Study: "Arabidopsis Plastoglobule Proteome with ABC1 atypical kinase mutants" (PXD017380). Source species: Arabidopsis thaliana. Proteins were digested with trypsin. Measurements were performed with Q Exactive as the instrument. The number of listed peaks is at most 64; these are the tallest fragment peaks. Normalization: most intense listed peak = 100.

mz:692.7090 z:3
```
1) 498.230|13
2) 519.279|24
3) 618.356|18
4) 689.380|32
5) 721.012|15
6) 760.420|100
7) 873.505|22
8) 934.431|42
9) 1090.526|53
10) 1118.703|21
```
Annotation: 519.279 y5; 689.380 y7; 760.420 y8; 873.505 y9; 934.431 b9; 1090.526 b11
Hits:
* LPFDAGFEGVGLIAAVGESVK - 0.90
Modifications: none
Elemental formula: C96H150N22O29
Theoretical neutral mass: 2075.0939 Da
Matched intensity: 80%
Bond coverage: 6 of 20
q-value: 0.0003
Measured neutral mass: 2075.105 Da